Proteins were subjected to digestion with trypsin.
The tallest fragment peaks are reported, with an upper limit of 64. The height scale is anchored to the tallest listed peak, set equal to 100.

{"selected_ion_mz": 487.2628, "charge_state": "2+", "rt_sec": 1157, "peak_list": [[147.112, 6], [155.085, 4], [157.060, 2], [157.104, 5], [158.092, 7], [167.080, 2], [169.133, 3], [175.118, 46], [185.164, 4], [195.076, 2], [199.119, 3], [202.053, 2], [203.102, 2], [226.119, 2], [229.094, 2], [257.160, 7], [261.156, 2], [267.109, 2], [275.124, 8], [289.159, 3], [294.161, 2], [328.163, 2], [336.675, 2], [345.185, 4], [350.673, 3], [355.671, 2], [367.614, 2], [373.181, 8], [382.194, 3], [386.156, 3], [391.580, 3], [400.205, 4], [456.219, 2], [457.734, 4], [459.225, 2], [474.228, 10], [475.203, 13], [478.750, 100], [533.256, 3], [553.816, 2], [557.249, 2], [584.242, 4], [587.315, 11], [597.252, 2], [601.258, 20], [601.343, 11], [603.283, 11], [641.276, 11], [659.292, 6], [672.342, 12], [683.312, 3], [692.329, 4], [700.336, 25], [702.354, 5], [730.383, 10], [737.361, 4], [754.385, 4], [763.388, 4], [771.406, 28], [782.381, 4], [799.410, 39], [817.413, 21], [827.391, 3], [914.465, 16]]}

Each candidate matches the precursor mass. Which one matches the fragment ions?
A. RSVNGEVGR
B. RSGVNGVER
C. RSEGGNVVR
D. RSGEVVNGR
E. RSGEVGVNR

RSEGGNVVR, option C. How many b and y ions match? 5 for A, 5 for B, 10 for C, 5 for D and 6 for E.

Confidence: 99%
Assignments: 158.09 y1-NH3, 175.12 y1, 229.09 internal GGN, 257.16 y2-NH3, 328.16 internal GGNV, 345.19 a3, 350.67 b7(2+), 373.18 b3, 400.21 b8(2+), 478.75 precursor-NH3(2+), 584.24 b6-NH3, 601.26 b6, 601.34 y6, 672.34 a7, 683.31 b7-NH3, 700.34 b7, 730.38 y7, 771.41 a8, 782.38 b8-NH3, 799.41 b8, 817.41 y8